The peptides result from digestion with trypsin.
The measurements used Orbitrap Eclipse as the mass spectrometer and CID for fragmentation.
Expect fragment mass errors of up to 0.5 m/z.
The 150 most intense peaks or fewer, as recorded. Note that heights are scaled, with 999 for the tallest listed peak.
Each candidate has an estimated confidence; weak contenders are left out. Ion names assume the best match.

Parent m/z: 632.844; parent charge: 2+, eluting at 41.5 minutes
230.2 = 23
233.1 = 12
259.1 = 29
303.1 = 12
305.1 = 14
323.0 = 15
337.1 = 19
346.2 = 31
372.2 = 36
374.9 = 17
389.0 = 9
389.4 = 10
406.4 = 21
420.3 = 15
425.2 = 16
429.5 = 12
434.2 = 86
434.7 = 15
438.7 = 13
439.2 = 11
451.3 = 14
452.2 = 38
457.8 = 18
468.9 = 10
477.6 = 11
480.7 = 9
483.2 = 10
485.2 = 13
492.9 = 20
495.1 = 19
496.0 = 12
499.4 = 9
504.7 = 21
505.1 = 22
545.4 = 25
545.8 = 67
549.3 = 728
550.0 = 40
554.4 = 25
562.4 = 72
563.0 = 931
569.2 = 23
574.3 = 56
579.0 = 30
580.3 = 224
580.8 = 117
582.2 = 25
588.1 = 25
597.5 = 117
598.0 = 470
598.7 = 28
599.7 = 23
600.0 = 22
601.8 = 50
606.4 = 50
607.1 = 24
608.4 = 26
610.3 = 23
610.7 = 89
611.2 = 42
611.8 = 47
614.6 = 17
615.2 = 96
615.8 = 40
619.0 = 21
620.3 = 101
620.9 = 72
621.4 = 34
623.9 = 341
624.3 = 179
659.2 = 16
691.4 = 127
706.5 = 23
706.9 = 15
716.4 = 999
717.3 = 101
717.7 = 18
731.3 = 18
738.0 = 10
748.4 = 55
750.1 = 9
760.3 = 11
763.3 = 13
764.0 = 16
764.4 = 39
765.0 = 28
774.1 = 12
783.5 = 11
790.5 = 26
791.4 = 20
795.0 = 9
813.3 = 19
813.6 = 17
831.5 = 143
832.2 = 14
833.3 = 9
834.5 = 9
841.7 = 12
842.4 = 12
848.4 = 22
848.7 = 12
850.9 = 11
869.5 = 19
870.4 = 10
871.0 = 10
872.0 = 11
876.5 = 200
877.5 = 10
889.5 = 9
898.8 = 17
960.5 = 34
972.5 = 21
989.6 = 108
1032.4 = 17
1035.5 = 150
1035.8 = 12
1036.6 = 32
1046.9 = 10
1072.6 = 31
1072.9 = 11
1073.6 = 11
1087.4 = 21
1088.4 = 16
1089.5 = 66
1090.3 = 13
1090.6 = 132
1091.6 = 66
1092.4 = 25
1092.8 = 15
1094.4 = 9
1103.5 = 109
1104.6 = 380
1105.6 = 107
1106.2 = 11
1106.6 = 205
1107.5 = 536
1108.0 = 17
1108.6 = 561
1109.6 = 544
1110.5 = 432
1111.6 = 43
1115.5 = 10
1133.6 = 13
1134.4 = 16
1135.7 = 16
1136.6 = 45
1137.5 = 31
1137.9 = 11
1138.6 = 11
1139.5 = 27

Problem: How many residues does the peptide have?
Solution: 9 residues.

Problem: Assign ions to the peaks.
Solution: 574.3 is y5, 716.4 is y7 +AA, 831.5 is y8 +D, 434.2 is b1 +[+304.2071]-E, 549.3 is b2 +D, 620.3 is b3 +A, 691.4 is b4 +A, 748.4 is b5 +G, 876.5 is b6 +Q, 989.6 is b7 +L, 1090.6 is b8 +T, 372.2 is y3-NH3, 972.5 is b7-NH3, 1072.6 is b8-H2O, 623.9 is precursor-H2O++, 717.3 is y7 iso1, 877.5 is b6 iso1, 1091.6 is b8 iso1

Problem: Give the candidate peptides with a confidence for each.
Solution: [+304.2071]-EDAAGQLTR
Estimated probability: 99%

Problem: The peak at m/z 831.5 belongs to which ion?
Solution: The signal at m/z 831.5 corresponds to y8, namely the last 8 residues (DAAGQLTR), charge 1+.

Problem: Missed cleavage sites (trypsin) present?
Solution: None were missed.

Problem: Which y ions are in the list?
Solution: y5, y7 and y8.

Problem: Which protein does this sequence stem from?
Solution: Tetracycline repressor protein (KY5_7566c, A0A291QM74), residues 8 to 16.